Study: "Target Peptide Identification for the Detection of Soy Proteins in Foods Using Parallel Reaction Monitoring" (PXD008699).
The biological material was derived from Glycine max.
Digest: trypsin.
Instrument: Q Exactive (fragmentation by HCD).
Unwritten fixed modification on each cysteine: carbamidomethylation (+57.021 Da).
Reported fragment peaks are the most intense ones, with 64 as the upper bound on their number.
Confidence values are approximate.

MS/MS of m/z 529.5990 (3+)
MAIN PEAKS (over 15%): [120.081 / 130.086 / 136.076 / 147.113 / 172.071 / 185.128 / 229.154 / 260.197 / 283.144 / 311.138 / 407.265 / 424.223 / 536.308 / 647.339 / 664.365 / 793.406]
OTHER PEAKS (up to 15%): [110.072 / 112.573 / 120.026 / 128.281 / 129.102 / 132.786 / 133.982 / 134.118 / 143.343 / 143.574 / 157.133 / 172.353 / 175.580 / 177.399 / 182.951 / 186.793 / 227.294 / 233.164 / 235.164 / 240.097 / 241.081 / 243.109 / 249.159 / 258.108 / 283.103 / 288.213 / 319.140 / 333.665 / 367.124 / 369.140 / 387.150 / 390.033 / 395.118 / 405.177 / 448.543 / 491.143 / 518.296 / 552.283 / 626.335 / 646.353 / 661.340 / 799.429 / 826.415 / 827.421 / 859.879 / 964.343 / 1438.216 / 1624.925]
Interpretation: FYLAGNQEQEFLK (near certain, 99%)
Mods: none; Formula: C74H107N17O22; Calculated monoisotopic mass: 1585.7777 Da; Share of listed intensity explained: 72%; Backbone bonds with an ion: 9 of 12; Observed mass: 1585.775 Da
What each peak is: F immonium at 120.08, y1-H2O at 129.10, y1-NH3 at 130.09, Y immonium at 136.08, y1 at 147.11, int(LA-CO) at 157.13, int(GN) at 172.07, int(LA) at 185.13, int(QE-H2O) at 240.10, int(NQ) at 243.11, int(QE) at 258.11, y2 at 260.20, a2 at 283.14, b2 at 311.14, int(EQE-H2O) at 369.14, int(EQE) at 387.15, int(QEF) at 405.18, y3 at 407.27, b3 at 424.22, y4-H2O at 518.30, y4 at 536.31, b5 at 552.28, y5-H2O at 646.35, y5-NH3 at 647.34, y5 at 664.37, y6 at 793.41